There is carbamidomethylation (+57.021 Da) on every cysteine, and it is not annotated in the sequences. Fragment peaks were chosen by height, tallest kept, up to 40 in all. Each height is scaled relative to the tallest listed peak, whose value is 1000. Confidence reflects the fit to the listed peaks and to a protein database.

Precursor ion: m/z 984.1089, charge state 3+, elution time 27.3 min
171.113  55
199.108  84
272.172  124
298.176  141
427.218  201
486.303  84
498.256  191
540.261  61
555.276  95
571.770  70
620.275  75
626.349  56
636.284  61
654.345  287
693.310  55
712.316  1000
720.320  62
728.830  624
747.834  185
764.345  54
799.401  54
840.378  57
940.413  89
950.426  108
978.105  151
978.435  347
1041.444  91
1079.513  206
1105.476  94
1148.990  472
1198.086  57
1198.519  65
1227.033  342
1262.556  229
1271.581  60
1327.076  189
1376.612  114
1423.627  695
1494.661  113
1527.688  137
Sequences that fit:
1. TPVEAGVSQSDAENAAPSCPDEHDTLPR, 0.95
PTMs: only the fixed ones
Calculated monoisotopic mass: 2949.3047 Da
Precursor mass error: +0.1 ppm
Explained intensity: 86%
Precursor neutral mass: 2949.305 Da
Marked peaks:
171.113  55 "a(2)"
199.108  84 "b(2)"
272.172  124 "y(2)"
298.176  141 "b(3)"
427.218  201 "b(4)"
486.303  84 "y(4)"
498.256  191 "b(5)"
540.261  61 "y(9)++"
555.276  95 "b(6)"
571.770  70 "n/a"
620.275  75 "y(10)++"
626.349  56 "a(7)"
636.284  61 "n/a"
654.345  287 "b(7)"
693.310  55 "n/a"
712.316  1000 "y(12)++"
720.320  62 "n/a"
728.830  624 "n/a"
747.834  185 "y(13)++"
764.345  54 "n/a"
799.401  54 "n/a"
840.378  57 "y(15)++"
940.413  89 "y(17)++"
950.426  108 "y(27)+++"
978.105  151 "precursor-H2O+++"
978.435  347 "precursor-NH3+++"
1041.444  91 "y(19)++"
1079.513  206 "y(9)"
1105.476  94 "y(20)++"
1148.990  472 "y(21)++"
1198.086  57 "n/a"
1198.519  65 "y(22)++"
1227.033  342 "y(23)++"
1262.556  229 "y(24)++"
1271.581  60 "b(13)"
1327.076  189 "y(25)++"
1376.612  114 "y(26)++"
1423.627  695 "y(12)"
1494.661  113 "y(13)"
1527.688  137 "b(16)"

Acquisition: The sample: run type: standard. Ions fragmented via HCD. Origin: chemical peptide synthesis.